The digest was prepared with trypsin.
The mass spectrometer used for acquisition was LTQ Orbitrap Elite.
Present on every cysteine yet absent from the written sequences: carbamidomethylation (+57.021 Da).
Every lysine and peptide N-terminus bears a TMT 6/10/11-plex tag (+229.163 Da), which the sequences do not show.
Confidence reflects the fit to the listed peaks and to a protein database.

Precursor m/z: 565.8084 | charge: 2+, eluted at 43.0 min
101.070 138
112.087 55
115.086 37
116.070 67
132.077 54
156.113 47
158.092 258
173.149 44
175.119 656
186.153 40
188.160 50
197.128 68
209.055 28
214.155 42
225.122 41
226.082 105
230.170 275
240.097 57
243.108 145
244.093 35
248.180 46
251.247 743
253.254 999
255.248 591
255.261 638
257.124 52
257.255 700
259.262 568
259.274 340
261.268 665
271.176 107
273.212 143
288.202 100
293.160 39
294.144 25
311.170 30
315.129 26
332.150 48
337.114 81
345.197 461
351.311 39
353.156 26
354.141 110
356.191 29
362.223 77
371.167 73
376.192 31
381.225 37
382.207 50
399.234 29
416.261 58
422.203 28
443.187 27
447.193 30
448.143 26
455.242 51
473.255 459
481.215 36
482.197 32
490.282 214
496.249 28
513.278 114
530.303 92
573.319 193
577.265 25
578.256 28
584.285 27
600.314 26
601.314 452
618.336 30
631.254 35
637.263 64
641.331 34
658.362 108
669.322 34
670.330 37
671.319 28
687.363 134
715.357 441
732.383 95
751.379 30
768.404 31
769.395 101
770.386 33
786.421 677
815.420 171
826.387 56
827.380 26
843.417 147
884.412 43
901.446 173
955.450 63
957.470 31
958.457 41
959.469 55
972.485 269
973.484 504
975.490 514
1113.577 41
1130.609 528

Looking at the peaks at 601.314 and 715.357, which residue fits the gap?
The gap amounts to 114.043; the matching residue is asparagine (N) at residue mass 114.043.

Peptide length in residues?
It contains 7 residues.

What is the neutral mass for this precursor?
Taking the proton mass 1.00728 off the m/z and then multiplying by 2 gives 1129.602 Da.

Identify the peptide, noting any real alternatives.
DQQNQLR
Probability correct: 99%

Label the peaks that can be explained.
m/z 101.07: imm. Q
m/z 112.09: imm. R-NH3
m/z 158.09: y1-NH3+
m/z 175.12: y1+
m/z 230.17: intact tag
m/z 271.18: y2-NH3+
m/z 288.20: y2+
m/z 345.20: b1+
m/z 356.19: int NQL
m/z 371.17: int QQN
m/z 399.23: y3-NH3+
m/z 416.26: y3+
m/z 455.24: b2-H2O+
m/z 473.26: b2+
m/z 513.28: y4-NH3+
m/z 530.30: y4+
m/z 573.32: a3+
m/z 584.29: b3-NH3+
m/z 601.31: b3+
m/z 641.33: y5-NH3+
m/z 658.36: y5+
m/z 687.36: a4+
m/z 715.36: b4+
m/z 769.40: y6-NH3+
m/z 786.42: y6+
m/z 815.42: a5+
m/z 826.39: b5-NH3+
m/z 843.42: b5+
m/z 1130.61: precursor+